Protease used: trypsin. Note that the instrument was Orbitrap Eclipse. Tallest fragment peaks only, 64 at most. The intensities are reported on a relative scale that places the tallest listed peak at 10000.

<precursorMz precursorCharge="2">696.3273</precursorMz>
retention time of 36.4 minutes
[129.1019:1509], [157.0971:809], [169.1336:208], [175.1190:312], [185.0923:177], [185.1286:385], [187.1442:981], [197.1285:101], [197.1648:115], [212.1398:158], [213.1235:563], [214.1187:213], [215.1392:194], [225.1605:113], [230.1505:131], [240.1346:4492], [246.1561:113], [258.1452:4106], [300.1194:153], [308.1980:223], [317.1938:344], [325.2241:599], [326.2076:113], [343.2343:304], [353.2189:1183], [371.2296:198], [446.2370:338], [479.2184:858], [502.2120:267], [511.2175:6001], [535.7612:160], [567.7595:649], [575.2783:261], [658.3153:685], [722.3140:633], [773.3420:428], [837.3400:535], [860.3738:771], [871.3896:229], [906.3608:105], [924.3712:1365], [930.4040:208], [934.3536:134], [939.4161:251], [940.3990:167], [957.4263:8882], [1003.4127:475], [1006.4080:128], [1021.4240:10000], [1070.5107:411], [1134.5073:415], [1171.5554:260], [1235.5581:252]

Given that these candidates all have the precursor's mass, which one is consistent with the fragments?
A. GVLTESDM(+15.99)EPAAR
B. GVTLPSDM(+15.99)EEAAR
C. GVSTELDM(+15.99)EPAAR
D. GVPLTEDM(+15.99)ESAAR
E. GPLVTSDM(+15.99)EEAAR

Choice B, GVTLPSDM(+15.99)EEAAR. Totals of matched b and y ions: 8 for A, 16 for B, 5 for C, 6 for D and 8 for E.

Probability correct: 0.99
Ions assigned: 129.1019: a2 | 157.0971: b2 | 175.1190: y1 | 185.0923: int. PS | 187.1442: int. TL-CO | 197.1285: int. TL-H2O | 215.1392: int. TL | 230.1505: a3 | 240.1346: b3-H2O | 246.1561: y2 | 258.1452: b3 | 300.1194: int. PSD | 317.1938: y3 | 343.2343: a4 | 353.2189: b4-H2O | 371.2296: b4 | 446.2370: y4 | 479.2184: y9-CH4SO^2+ | 502.2120: y9-H2O^2+ | 511.2175: y9^2+ | 535.7612: y10-CH4SO^2+ | 567.7595: y10^2+ | 575.2783: y5 | 658.3153: y6-CH4SO | 722.3140: y6 | 773.3420: y7-CH4SO | 837.3400: y7 | 860.3738: y8-CH4SO | 906.3608: y8-H2O | 924.3712: y8 | 957.4263: y9-CH4SO | 1003.4127: y9-H2O | 1021.4240: y9 | 1070.5107: y10-CH4SO | 1134.5073: y10 | 1171.5554: y11-CH4SO | 1235.5581: y11